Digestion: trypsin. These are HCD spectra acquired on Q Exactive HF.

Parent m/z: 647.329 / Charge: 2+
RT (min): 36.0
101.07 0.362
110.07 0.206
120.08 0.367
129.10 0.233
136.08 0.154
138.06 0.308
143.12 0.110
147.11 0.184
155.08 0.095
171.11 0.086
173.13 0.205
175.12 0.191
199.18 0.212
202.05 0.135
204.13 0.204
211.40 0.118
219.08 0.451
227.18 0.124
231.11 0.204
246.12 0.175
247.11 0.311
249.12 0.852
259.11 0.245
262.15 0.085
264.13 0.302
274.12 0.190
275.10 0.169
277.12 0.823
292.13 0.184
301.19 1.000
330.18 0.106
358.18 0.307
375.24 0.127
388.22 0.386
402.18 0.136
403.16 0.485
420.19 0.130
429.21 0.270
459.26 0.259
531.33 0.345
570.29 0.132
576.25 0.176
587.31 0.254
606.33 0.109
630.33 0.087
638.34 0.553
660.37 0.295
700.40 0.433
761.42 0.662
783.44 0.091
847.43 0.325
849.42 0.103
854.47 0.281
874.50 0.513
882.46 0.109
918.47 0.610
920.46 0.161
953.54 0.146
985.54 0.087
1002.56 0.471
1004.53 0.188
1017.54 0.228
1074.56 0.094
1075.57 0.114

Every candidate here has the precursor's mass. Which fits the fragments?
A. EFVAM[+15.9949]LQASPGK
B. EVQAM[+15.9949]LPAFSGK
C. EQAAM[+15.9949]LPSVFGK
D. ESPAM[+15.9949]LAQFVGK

Candidate A. Counting the matched b and y ions gives 11 for A, 3 for B, 2 for C and 2 for D.

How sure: very high
Interpreted peaks:
101.07  Imm-Q
120.08  Imm-F
129.10  y1-H2O
143.12  internal-VA-CO
147.11  y1
155.08  internal-PG
171.11  internal-VA
204.13  y2
219.08  internal-AM[+15.9949]
249.12  a2
259.11  b2-H2O
277.12  b2
301.19  y3
358.18  b3-H2O
388.22  y4
429.21  b4-H2O
459.26  y5
570.29  y6-NH3
576.25  b5-H2O
587.31  y6
700.40  y7
783.44  y8-CH4SO
847.43  y8
854.47  y9-CH4SO
918.47  y9
953.54  y10-CH4SO
1017.54  y10